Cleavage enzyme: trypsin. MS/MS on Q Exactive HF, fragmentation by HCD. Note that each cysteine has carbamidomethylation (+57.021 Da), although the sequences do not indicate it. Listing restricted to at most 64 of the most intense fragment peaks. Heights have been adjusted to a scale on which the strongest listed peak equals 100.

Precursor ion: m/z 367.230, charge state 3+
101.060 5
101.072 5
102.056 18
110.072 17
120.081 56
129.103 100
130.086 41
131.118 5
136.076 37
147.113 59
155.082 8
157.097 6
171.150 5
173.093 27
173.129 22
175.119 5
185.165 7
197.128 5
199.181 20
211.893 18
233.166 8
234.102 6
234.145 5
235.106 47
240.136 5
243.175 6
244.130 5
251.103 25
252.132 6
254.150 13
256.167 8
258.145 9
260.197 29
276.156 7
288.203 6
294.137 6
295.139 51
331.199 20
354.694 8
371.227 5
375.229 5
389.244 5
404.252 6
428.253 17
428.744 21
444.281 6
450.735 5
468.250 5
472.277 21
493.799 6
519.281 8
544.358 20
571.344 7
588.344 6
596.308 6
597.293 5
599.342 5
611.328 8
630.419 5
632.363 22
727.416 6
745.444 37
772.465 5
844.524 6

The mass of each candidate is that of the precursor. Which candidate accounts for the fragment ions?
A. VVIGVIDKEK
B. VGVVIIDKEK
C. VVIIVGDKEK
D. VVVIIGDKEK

Result: B, VGVVIIDKEK. Matches (b and y ions) = 5 for A, 9 for B, 4 for C and 4 for D.

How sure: 99%
Peak annotations: 129.103 a2, 147.113 y1, 130.086 y1-NH3, 745.444 y6, 632.363 y5, 102.056 immonium E, 258.145 y2-H2O, 256.167 b3, 519.281 y4, 276.156 y2, 404.252 y3, 157.097 b2, 844.524 y7